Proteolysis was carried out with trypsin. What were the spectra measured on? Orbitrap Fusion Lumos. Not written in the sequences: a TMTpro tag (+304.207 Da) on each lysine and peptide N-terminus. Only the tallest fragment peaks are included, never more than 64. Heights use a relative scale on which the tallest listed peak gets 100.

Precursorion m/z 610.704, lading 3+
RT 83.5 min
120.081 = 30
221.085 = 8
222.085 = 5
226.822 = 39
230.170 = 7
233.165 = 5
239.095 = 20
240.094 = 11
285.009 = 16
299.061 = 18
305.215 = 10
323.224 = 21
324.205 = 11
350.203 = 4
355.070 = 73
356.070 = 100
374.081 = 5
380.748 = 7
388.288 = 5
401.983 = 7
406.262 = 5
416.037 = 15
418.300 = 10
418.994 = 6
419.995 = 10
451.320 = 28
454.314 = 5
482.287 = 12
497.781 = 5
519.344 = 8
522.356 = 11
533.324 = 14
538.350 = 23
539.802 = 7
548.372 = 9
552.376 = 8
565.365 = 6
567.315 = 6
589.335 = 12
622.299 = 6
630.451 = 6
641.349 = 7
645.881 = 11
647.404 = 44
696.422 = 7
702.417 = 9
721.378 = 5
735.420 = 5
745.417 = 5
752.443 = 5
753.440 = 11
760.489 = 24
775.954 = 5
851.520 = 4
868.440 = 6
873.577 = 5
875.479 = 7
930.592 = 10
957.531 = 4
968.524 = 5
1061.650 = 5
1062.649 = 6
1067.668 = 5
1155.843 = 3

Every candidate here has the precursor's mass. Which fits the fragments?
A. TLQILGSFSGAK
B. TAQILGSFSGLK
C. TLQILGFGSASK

C
Matched b and y ions by option: 9 for A, 2 for B and 11 for C.

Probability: 0.99
Fragment matches: [(120.081, "immonium F"), (305.215, "cleaved tag"), (406.262, "b1"), (451.320, "y1"), (519.344, "b2"), (538.350, "y2"), (647.404, "b3"), (696.422, "y4"), (753.440, "y5"), (760.489, "b4"), (873.577, "b5"), (930.592, "b6"), (957.531, "y7")]